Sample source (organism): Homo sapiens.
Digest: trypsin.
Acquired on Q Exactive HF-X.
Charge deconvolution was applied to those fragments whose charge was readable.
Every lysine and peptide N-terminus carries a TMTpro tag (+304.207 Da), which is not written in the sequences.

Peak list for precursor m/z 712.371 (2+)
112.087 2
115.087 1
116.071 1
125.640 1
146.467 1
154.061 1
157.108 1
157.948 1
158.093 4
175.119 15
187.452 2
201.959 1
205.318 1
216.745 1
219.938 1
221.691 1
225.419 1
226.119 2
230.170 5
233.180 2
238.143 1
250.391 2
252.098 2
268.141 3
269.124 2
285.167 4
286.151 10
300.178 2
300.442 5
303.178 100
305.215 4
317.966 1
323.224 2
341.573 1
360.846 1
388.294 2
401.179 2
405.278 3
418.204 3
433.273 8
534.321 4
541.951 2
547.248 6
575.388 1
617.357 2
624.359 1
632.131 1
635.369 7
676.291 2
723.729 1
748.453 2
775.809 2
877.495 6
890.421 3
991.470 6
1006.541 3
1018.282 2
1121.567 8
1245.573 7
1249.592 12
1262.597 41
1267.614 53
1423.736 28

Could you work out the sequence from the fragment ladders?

The precursor has m/z 712.371 and charge 2+, which gives a neutral mass of 1422.727 Da.

y-ion ladder, read starting at the C-terminus, from H2O plus a proton (19.018):
y1 175.119: +156.101 = R
y2 303.178: +128.059 = Q
y3 418.204: +115.026 = D
y4 547.248: +129.044 = E
y5 676.291: +129.043 = E
y7 890.421: +214.130 = tentatively L/I + T, order unknown
y8 991.470: +101.049 = T
Whole peptide (MH+) minus the last y ion: 432.26 = Q with the terminal +304.21

b ions in order from the N-terminus, measured from a proton (1.007):
b1 433.273: +432.266 = Q with the terminal +304.21
b2 534.321: +101.048 = T
b3 635.369: +101.048 = T
b4 748.453: +113.084 = L/I
b5 877.495: +129.042 = E
b6 1006.541: +129.046 = E
b7 1121.567: +115.026 = D
Whole peptide (MH+, less water) minus the last b ion: 284.16 = tentatively Q + R, order unknown

It matches QTTIEEDQR, which is 1422.728 Da by calculation. The steps do not tell L from I, so the letters chosen there are not shown by the ladders.

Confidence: 0.99
Assignments: y2 303.18; precursor 1423.74; y1 175.12; y2-NH3 286.15; b7 1121.57; b1 433.27; b3 635.37; y8 991.47; b5 877.50; y4 547.25; y1-NH3 158.09; y2-H2O 285.17; b2 534.32; cleaved tag 305.22; y3 418.20; a1 405.28; y7 890.42; b6 1006.54; imm R-NH3 112.09; b4 748.45; b3-H2O 617.36; y5 676.29; y3-NH3 401.18; y1-H2O 157.11